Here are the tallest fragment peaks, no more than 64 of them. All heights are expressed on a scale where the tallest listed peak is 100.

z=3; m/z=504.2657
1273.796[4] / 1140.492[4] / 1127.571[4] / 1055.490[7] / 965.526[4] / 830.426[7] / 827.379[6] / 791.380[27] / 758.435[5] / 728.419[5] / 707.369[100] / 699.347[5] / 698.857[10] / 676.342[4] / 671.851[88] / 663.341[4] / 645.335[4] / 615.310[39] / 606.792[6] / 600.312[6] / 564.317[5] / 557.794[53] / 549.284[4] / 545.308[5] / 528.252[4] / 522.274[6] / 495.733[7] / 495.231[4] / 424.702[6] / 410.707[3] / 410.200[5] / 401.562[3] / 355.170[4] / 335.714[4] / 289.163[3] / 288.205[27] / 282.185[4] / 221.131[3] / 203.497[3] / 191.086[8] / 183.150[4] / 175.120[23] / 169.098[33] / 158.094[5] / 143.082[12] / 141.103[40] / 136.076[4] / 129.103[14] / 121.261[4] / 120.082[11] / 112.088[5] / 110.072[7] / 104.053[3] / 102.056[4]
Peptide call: PALDAGRHEFELR [0.99]
Elemental formula: C66H103N21O20
Calculated monoisotopic mass: 1509.7688 Da
Precursor mass error: +4.3 ppm
Explained intensity: 72%
Bonds covered: 9 of 12
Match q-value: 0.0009
From protein: glutamate synthase (NADPH) (C3Y92_19825, A0A4P6HRP5)
Protein positions: 147-159
Fragment annotation:
mz,ion
102.056,E immonium
110.072,H immonium
112.088,R-NH3 immonium
120.082,F immonium
141.103,a2
158.094,y1-NH3
169.098,b2
175.120,y1
282.185,b3
288.205,y2
522.274,y8++
549.284,y9-NH3++
557.794,y9++
564.317,y4
606.792,y10-NH3++
615.310,y10++
663.341,y11-NH3++
671.851,y11++
698.857,y12-NH3++
707.369,y12++
830.426,y6

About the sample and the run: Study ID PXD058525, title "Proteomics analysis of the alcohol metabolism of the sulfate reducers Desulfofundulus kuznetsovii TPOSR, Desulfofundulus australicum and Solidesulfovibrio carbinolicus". The peptides result from digestion with trypsin. Note that the data were acquired on Orbitrap Exploris 480 with HCD fragmentation.